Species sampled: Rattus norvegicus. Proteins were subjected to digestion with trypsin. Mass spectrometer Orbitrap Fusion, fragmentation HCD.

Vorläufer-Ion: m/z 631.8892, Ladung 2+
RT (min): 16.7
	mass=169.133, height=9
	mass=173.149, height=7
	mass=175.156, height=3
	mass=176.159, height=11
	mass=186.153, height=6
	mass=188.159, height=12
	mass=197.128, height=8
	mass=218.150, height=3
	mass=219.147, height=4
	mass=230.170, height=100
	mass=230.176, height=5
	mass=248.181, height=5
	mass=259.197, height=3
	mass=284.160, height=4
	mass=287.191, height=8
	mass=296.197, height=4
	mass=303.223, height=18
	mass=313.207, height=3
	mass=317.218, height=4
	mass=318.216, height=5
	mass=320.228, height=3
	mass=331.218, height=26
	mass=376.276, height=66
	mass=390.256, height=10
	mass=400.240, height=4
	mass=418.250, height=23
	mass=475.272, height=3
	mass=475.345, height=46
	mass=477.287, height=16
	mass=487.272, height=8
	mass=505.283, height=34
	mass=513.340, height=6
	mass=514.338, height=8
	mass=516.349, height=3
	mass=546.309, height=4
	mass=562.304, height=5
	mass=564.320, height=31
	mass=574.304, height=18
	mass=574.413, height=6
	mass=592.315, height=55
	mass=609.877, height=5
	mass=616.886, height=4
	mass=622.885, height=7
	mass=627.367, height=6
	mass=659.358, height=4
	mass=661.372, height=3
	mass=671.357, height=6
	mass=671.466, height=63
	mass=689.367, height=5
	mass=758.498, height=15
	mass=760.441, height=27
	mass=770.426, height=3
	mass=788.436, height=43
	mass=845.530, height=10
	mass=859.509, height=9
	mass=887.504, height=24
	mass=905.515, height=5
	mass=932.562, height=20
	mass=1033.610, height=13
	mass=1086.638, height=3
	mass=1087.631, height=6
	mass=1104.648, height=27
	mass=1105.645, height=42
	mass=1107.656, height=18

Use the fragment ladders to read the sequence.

Neutral mass 1261.764 Da (precursor m/z 631.8892, 2+).

Starting from water plus a proton (19.018), the y series reads from the C-terminus:
y1 376.276: +357.258 = K(+229.16)
y2 475.345: +99.069 = V
y3 574.413: +99.068 = V
y4 671.466: +97.053 = P
y5 758.498: +87.032 = S
y6 845.530: +87.032 = S
y7 932.562: +87.032 = S
The gap from the last y ion to the whole peptide (MH+) is 330.21, which corresponds to T with the terminal +229.16

Start at 1.007 (a proton) and follow the b series from the N-terminus:
b1 331.218: +330.211 = T with the terminal +229.16
b2 418.250: +87.032 = S
b3 505.283: +87.033 = S
b4 592.315: +87.032 = S
b5 689.367: +97.052 = P
b6 788.436: +99.069 = V
b7 887.504: +99.068 = V
From the last b ion to the whole peptide (MH+, less water): 357.26 = K(+229.16)

[TMT6plex]-TSSSPVVK[TMT6plex], calculated mass 1261.765 Da, is the peptide that was matched.

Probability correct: 99%
Peak labels: 230.170 intact tag, 376.276 y1, 671.466 y4, 592.315 b4, 475.345 y2, 788.436 b6, 505.283 b3, 564.320 a4, 760.441 a6, 331.218 b1, 887.504 b7, 418.250 b2, 932.562 y7, 574.304 b4-H2O, 303.223 a1, 477.287 a3, 758.498 y5, 845.530 y6, 390.256 a2, 169.133 PV-CO internal, 859.509 a7, 487.272 b3-H2O, 197.128 PV internal, 622.885 parent-H2O++, 671.357 b5-H2O, 574.413 y3, 689.367 b5, 284.160 SPV internal, 400.240 b2-H2O, 296.197 PVV internal, 661.372 a5, 770.426 b6-H2O